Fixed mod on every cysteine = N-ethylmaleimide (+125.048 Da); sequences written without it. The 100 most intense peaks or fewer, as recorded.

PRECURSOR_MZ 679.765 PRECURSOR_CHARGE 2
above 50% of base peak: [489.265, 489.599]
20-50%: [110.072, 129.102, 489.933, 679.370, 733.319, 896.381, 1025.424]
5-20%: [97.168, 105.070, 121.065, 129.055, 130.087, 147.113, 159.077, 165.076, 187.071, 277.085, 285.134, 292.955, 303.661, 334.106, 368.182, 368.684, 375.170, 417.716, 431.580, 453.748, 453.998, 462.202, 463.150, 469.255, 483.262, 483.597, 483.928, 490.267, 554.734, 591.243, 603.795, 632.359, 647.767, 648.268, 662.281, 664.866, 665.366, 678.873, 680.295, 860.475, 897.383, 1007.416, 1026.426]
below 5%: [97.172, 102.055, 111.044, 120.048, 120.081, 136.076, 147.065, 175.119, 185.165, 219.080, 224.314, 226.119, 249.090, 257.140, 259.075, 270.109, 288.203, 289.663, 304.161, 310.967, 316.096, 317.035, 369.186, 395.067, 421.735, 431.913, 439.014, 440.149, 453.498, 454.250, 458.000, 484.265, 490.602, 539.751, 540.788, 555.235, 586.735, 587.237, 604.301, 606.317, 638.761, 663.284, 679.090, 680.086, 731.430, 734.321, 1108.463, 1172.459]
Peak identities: y1 = 147.113, y2 = 375.170, y3 = 462.202, y4 = 591.243, y5 = 662.281, y6 = 733.319, y7 = 896.381, y8 = 1025.424, y9 = 1172.459, y9 2+ = 586.735, b2 = 187.071, b3 = 334.106, b4 = 463.150, y1-H2O = 129.102, y1-NH3 = 130.087, y8-H2O = 1007.416, y9-CH4SO = 1108.463, y9-CH4SO 2+ = 554.734, b3-CH4SO = 270.109, b3-H2O = 316.096, a2 = 159.077, p-CH4SO 2+ = 647.767, int M[+15.9949]EY = 440.149, Imm-E = 102.055, Imm-Y = 136.076, y9-CH4SO 2+ iso1 = 555.235, y9 2+ iso1 = 587.237, p-CH4SO 2+ iso1 = 648.268, y5 iso1 = 663.284, y6 iso1 = 734.321, y7 iso1 = 897.383, y8 iso1 = 1026.426
Possible identities:
1. DAM[+15.9949]EYAAESCK [99%]
Modified residues: oxidation on M3 | Bonds covered: 9 of 10 | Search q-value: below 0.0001 | From protein: Clathrin heavy chain (Chc, P29742) | Position in protein: 1537-1547 | Protein's organism: Drosophila melanogaster | Stretches of unproven order: D1-A2

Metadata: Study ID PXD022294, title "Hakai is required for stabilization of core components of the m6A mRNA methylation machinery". Source species: Drosophila melanogaster. Sample conditions: strain: S2R+; material: cells; genotype: control knockdown (lacZ dsRNA). Protease: trypsin. Acquired on Q Exactive Plus with HCD.